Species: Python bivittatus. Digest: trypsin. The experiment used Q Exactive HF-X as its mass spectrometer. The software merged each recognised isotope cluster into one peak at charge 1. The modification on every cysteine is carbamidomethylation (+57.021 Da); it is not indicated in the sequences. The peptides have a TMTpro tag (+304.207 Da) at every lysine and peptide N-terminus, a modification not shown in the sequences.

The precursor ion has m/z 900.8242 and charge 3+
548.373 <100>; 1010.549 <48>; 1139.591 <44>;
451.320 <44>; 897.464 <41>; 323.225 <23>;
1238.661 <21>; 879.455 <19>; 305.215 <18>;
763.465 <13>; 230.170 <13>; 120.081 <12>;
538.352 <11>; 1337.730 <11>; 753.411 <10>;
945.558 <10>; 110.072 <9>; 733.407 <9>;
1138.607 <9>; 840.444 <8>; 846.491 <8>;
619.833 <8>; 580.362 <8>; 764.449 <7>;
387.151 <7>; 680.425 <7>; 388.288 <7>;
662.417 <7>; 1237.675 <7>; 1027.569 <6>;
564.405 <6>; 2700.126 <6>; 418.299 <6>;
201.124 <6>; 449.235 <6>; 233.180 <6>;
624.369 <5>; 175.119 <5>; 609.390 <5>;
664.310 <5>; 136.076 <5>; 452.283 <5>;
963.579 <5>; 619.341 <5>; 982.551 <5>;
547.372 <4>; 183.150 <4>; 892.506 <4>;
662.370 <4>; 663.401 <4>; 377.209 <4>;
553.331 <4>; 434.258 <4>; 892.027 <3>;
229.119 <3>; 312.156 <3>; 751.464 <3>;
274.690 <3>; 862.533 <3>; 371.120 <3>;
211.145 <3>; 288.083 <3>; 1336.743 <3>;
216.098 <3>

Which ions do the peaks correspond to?
451.320 (y1 +K) | 548.373 (y2 +P) | 274.690 (y2²⁺) | 662.417 (y3 +N) | 763.465 (y4 +T) | 862.533 (y5 +V) | 963.579 (y6 +T) | 452.283 (b1 +F) | 553.331 (b2 +T) | 624.369 (b3 +A) | 753.411 (b4 +E) | 840.444 (b5 +S) | 897.464 (b6 +G) | 1010.549 (b7 +I) | 1139.591 (b8 +Q(deam)) | 1238.661 (b9 +V) | 1337.730 (b10 +V) | 879.455 (b6-H2O) | 982.551 (a7) | 201.124 (internal-TV) | 216.098 (internal-TN) | 229.119 (internal-Q(deam)V) | 288.083 (internal-GDD) | 387.151 (internal-VGDD) | 120.081 (F immonium) | 305.215 (intact tag)

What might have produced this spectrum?
FTAESGIQ(deam)VVGDDLTVTNPK
Match confidence: secure, 98%